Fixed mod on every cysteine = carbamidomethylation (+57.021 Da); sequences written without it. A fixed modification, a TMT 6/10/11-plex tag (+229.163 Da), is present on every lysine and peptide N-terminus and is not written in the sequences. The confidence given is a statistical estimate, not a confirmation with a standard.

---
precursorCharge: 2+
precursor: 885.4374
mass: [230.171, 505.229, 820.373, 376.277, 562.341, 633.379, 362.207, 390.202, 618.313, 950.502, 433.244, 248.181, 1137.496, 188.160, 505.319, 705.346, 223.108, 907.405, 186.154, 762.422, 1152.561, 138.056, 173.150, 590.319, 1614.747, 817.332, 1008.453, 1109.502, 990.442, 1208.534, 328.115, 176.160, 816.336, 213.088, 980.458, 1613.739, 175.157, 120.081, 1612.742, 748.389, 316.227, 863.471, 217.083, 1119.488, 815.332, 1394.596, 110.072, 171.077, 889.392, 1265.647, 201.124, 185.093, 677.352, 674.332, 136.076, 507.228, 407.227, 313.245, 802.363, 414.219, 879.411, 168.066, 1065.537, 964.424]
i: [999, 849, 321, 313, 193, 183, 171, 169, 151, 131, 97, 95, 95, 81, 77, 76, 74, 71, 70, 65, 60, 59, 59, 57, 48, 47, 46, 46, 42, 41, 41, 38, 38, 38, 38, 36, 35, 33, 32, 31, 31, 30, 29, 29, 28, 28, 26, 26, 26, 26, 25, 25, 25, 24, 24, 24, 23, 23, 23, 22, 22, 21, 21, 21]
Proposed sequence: CDISN[+0.9840]STEAGQ[+0.9840]K
Reliability: firm
Could also be: -
PTMs: deamidation on N5 and deamidation on Q11
Calculated monoisotopic mass: 1768.8555 Da
Precursor mass error: +2.7 ppm
Intensity explained: 77%
Bonds covered: 11 of 11
From protein: Angiotensin-converting enzyme 2 (Ace2, Q8R0I0)
Location: 542-553
Protein's organism: Mus musculus
Precursor neutral mass: 1768.860 Da
Peak labels:
201.12,int(IS)
230.17,intact tag
362.21,a1
376.28,y1
390.20,b1
505.23,b2
505.32,y2
562.34,y3
590.32,a3
618.31,b3
633.38,y4
677.35,a4
705.35,b4
762.42,y5
802.36,b5-H2O
820.37,b5
863.47,y6
879.41,a6
889.39,b6-H2O
907.41,b6
950.50,y7
980.46,a7
990.44,b7-H2O
1008.45,b7
1065.54,y8
1109.50,a8
1119.49,b8-H2O
1137.50,b8
1152.56,y9
1208.53,b9
1265.65,y10
1394.60,b11

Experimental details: The analysed material came from Mus musculus. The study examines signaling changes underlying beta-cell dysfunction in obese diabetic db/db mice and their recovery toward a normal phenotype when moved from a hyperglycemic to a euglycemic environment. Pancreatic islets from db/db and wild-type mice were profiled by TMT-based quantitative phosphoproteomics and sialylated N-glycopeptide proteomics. Sample details: strain: C57BL/6J; material: pancreatic islets.